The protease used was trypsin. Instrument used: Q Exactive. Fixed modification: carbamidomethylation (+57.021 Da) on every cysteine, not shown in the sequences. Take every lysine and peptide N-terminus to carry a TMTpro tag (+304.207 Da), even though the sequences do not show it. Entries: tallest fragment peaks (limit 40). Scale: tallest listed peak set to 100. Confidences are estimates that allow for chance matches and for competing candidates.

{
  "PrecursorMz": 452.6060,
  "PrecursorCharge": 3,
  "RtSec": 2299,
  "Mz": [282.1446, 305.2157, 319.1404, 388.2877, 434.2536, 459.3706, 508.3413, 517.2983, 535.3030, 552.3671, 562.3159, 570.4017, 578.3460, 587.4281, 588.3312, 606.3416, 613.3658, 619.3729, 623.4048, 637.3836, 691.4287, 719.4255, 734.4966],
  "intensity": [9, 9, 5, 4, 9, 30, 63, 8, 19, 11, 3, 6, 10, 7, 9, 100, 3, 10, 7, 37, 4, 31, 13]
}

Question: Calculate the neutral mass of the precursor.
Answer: By the relation M = (m/z − 1.00728) × 3, M is 1354.796 Da.

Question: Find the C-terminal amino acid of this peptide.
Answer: K, that is, lysine.

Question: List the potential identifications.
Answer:
1) ETAIEGK (prob. 99%)

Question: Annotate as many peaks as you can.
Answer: 305.2157 -> cleaved tag | 434.2536 -> b1 | 508.3413 -> y2 | 517.2983 -> b2-H2O | 535.3030 -> b2 | 578.3460 -> a3 | 588.3312 -> b3-H2O | 606.3416 -> b3 | 619.3729 -> y3-H2O | 637.3836 -> y3 | 691.4287 -> a4 | 719.4255 -> b4

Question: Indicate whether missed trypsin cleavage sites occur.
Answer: Missed sites: 0.